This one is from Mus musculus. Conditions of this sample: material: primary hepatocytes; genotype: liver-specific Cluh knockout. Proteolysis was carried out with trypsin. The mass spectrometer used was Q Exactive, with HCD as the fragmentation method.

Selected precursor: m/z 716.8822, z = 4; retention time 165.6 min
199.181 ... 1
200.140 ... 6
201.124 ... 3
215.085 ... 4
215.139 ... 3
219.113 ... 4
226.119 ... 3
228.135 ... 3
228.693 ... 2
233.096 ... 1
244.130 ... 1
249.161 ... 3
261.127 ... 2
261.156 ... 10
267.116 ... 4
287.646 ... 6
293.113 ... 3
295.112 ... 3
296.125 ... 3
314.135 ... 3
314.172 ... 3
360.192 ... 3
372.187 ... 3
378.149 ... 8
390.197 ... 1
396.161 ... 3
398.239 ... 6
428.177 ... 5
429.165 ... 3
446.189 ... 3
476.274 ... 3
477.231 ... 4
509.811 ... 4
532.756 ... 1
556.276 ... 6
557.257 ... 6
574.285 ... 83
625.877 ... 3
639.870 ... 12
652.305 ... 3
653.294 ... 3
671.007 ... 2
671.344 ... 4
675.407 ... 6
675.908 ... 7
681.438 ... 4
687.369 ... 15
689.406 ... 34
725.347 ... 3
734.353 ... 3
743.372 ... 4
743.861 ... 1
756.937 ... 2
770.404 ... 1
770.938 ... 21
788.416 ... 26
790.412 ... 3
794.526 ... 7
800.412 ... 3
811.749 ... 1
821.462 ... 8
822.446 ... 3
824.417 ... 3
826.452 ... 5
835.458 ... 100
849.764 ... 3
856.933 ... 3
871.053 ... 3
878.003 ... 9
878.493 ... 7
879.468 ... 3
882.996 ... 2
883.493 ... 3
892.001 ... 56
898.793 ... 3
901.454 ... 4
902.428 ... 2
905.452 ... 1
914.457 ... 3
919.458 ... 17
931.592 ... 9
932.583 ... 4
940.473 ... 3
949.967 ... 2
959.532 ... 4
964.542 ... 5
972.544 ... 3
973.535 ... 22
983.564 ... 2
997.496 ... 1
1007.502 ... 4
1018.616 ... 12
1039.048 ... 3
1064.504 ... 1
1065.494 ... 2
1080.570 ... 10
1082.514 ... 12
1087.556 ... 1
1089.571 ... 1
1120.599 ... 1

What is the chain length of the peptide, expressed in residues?
Residue count: 24.

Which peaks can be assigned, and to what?
y2 = 261.156, y3 = 390.197, y4 = 477.231, y5 = 574.285, y5 2+ = 287.646, y6 = 687.369, y7 = 788.416, y8 = 919.458, y9 = 1082.514, b6 = 681.438, b7 = 794.526, b8 = 931.592, b9 = 1018.616, b9 2+ = 509.811, b11 2+ = 639.870, b12 2+ = 689.406, b13 2+ = 770.938, b14 2+ = 835.458, b15 2+ = 892.001, b16 2+ = 973.535, b17 2+ = 1039.048, b18 2+ = 1089.571, y2-NH3 = 244.130, y3-H2O = 372.187, y5-H2O = 556.276, y5-NH3 = 557.257, y7-H2O = 770.404, y8-H2O = 901.454, y8-NH3 = 902.428, y9-H2O = 1064.504, y9-NH3 = 1065.494, y9-H2O 2+ = 532.756, b14-H2O 2+ = 826.452, b15-H2O 2+ = 882.996, b15-NH3 2+ = 883.493, b18-H2O 2+ = 1080.570, int(LN-CO) = 200.140, int(MT-H2O) = 215.085, int(TL) = 215.139, int(LN) = 228.135, int(MT) = 233.096, int(YM-CO) = 267.116, int(YE) = 293.113, int(YM) = 295.112, int(PSE-H2O) = 296.125, int(PSE) = 314.135, int(PYV) = 360.192, int(YMT-H2O) = 378.149, int(YMT) = 396.161, int(PSEN) = 428.177

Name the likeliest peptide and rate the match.
VLNRVVIHSPYVYEIYMTLPSENK [99%]

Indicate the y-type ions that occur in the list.
y2, y3, y4, y5, y6, y7, y8 and y9.